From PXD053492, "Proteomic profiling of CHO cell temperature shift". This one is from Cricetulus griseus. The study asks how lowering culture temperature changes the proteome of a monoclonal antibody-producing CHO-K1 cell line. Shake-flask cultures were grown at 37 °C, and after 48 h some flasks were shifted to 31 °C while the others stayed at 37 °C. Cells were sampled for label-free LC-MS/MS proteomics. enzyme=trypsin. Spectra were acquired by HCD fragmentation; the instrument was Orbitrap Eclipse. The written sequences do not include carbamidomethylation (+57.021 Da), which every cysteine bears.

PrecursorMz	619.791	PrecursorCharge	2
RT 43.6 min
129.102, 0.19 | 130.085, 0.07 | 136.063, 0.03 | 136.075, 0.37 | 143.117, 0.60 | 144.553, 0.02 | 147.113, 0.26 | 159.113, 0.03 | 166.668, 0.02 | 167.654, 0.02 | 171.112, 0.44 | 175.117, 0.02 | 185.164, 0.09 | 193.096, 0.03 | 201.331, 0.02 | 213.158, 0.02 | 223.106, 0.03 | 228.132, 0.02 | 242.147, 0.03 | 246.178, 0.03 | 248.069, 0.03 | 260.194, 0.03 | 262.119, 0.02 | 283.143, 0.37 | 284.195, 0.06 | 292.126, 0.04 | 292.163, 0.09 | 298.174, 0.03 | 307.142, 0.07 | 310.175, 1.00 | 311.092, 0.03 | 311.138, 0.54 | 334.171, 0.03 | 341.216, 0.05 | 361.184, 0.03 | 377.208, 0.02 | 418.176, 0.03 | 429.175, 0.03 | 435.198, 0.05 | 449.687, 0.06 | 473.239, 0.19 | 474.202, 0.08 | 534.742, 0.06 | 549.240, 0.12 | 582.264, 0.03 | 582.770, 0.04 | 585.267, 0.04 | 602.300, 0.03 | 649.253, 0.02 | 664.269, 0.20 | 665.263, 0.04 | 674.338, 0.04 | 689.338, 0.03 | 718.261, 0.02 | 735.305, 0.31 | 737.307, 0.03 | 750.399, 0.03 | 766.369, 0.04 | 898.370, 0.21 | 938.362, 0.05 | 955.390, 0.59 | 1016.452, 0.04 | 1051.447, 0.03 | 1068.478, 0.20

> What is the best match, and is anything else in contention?
AVLGYADNQCK
P(correct): 0.99

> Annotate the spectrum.
* 129.102 = y1-H2O
* 130.085 = y1-NH3
* 136.075 = imm. Y
* 143.117 = a2
* 147.113 = y1
* 171.112 = b2
* 185.164 = int. VL-CO
* 213.158 = int. VL
* 284.195 = b3
* 292.126 = int. GYA
* 307.142 = y2
* 341.216 = b4
* 418.176 = y3-NH3
* 435.198 = y3
* 449.687 = y7++
* 534.742 = y9++
* 549.240 = y4
* 664.269 = y5
* 735.305 = y6
* 898.370 = y7
* 938.362 = y8-NH3
* 955.390 = y8
* 1051.447 = y9-NH3
* 1068.478 = y9

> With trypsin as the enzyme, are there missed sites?
None present.